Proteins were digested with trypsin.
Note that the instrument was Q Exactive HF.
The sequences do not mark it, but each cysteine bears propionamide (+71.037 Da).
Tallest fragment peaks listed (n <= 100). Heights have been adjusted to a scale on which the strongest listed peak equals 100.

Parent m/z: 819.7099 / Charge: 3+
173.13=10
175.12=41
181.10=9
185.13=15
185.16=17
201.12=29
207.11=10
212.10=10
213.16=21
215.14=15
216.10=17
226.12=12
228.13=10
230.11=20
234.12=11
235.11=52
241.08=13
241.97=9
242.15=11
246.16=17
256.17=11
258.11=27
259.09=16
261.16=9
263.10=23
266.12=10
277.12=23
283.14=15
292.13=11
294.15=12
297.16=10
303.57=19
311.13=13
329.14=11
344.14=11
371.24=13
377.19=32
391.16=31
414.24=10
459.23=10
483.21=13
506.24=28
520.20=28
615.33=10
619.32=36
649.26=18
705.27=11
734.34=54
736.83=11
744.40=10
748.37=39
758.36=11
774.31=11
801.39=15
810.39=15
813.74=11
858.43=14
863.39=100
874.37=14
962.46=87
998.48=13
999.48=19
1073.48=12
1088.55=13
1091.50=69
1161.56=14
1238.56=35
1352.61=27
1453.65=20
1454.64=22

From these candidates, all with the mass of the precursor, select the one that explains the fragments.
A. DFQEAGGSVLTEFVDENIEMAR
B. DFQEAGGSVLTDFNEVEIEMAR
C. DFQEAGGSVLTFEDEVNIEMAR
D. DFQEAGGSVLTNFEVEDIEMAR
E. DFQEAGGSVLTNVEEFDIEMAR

DFQEAGGSVLTNFEVEDIEMAR, choice D.

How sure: 0.99
Matched peaks: y1+ 175.12, internal-VL-CO 185.16, internal-VL 213.16, internal-LT 215.14, internal-TN 216.10, internal-QE-CO 230.11, a2+ 235.11, y2+ 246.16, internal-QE 258.11, b2+ 263.10, internal-FE 277.12, internal-QEA-H2O 311.13, internal-QEA 329.14, internal-VED 344.14, y3+ 377.19, b3+ 391.16, y4+ 506.24, b4+ 520.20, y5+ 619.32, y6+ 734.34, b8-H2O+ 774.31, y7+ 863.39, y8+ 962.46, y9-H2O+ 1073.48, y9+ 1091.50, y10+ 1238.56, y11+ 1352.61, y12+ 1453.65, y12+ isotope 1454.64